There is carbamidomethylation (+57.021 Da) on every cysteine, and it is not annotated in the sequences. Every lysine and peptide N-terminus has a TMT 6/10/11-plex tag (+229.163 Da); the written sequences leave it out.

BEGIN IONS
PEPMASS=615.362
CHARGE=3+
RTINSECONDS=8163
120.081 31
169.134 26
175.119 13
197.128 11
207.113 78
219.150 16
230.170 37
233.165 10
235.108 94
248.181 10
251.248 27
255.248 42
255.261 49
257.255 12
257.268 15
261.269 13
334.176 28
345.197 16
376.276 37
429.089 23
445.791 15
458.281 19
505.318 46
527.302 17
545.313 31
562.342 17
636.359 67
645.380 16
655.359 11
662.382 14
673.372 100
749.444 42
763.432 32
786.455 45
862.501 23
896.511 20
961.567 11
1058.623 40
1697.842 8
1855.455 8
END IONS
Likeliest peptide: DLSQLPVVTSSTIVR
Certainty: secure
Modified residues: only the fixed ones; Chemical formula: C78[13C]4H143N20[15N]O26; Share of listed intensity explained: 36%; Bonds covered: 10 of 14; Neutral mass: 1843.064 Da
Fragment assignments: 175.119 -> y1, 230.170 -> tag ion, 345.197 -> b1, 458.281 -> b2, 527.302 -> b3-H2O, 545.313 -> b3, 645.380 -> a4, 655.359 -> b4-H2O, 662.382 -> y6, 673.372 -> b4, 763.432 -> y7, 786.455 -> b5, 862.501 -> y8, 961.567 -> y9, 1058.623 -> y10

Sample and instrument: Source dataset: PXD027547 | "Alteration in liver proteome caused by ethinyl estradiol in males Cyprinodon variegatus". Source organism: Cyprinodon variegatus. The sample: run type: fraction series; material: liver; sex: male; TMT mix: 5 ethinyl estradiol 100 ng/L pools and 5 solvent control (DMSO) pools; time: 7 days exposure. Protease for the digest: trypsin. Instrument of acquisition: LTQ Orbitrap Elite.